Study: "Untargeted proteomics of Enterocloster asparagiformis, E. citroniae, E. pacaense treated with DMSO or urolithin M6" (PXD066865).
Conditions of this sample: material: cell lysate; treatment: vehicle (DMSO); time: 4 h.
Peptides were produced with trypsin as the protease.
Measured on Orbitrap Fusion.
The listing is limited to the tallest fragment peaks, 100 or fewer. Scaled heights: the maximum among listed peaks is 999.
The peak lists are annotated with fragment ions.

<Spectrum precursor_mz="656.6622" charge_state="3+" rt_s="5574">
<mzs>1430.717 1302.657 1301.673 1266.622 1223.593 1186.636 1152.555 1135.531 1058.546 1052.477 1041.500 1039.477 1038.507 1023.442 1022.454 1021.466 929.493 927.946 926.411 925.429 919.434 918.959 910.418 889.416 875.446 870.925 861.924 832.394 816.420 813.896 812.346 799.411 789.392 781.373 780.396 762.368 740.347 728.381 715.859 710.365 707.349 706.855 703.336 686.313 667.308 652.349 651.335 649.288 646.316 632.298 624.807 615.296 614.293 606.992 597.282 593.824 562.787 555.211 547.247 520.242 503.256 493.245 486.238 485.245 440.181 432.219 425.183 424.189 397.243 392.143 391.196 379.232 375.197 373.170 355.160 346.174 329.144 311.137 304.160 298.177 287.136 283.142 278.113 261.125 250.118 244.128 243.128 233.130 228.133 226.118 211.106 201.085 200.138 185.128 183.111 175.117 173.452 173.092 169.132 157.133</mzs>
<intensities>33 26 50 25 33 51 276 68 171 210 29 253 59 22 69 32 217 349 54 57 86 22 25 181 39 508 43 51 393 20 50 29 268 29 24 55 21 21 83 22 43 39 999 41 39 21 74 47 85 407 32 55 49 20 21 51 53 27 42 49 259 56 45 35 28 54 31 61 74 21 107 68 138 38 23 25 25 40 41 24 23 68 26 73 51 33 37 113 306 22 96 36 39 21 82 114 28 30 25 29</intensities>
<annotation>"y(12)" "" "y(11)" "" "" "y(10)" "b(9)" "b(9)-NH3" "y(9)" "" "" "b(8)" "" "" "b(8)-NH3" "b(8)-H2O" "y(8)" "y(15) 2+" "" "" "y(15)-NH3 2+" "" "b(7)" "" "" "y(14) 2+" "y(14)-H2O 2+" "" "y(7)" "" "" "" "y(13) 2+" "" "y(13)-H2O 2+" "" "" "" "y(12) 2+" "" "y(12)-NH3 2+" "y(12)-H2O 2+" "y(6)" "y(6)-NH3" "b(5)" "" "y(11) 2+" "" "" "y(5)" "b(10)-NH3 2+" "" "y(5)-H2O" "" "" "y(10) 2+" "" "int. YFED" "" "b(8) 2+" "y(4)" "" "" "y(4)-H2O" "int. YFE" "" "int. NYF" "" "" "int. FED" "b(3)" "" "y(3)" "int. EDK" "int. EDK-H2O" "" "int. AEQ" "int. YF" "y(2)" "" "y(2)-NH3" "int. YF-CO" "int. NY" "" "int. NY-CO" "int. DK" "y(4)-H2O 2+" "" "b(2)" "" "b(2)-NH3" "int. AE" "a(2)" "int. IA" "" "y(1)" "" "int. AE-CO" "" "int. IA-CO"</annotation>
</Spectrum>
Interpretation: INYFEDKELIAEQAER (firm, 99%)
PTMs: none | Calculated mass: 1966.9636 Da | Precursor mass error: +0.6 ppm | Intensity explained: 75% | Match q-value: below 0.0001 | Species: Enterocloster hominis | Neutral mass: 1966.965 Da
Probably co-isolated: M[Oxidation]LYGWVDAGER, charge 2, m/z 656.80; its peaks: 261.125 -> b(2); 424.189 -> b(3); 432.219 -> y(4); 547.247 -> y(5); 646.316 -> y(6); 832.394 -> y(7); 889.416 -> y(8); 1052.477 -> y(9)